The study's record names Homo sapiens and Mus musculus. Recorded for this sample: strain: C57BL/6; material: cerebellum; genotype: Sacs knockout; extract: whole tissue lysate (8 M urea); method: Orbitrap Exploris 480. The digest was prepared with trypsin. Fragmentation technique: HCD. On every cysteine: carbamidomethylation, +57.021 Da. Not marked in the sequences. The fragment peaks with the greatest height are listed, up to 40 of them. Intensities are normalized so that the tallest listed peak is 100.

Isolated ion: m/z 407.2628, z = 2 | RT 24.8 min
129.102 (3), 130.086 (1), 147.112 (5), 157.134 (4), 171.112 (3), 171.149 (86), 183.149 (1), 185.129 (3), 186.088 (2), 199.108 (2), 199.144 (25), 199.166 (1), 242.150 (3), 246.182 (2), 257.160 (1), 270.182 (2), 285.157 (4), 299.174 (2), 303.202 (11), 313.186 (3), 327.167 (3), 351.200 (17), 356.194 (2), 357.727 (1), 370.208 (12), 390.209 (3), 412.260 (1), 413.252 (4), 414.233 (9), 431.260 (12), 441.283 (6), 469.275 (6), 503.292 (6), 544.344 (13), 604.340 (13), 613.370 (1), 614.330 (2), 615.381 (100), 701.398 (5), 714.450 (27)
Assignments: y1 +K = 147.112 | y2 +V = 246.182 | y3 +G = 303.202 | y4 +Q = 431.260 | y5 +I = 544.344 | y6 +A = 615.381 | y7 +V = 714.450 | y7(2+) = 357.727 | b2 +VV = 199.144 | b3 +A = 270.182 | y1-H2O = 129.102 | y1-NH3 = 130.086 | y4-H2O = 413.252 | y4-NH3 = 414.233 | a2 = 171.149 | internal-AI-CO = 157.134 | internal-VA = 171.112 | internal-AI = 185.129 | internal-QG = 186.088 | internal-IQ = 242.150 | internal-QGV = 285.157 | internal-AIQ = 313.186 | internal-AIQG = 370.208
Suggested sequence: VVAIQGVK - 99%
PTMs: none; Calculated monoisotopic mass: 812.5120 Da; Mass error: -1.2 ppm; Share of listed intensity explained: 82%; Observed mass: 812.511 Da; Residues the ladder does not order: none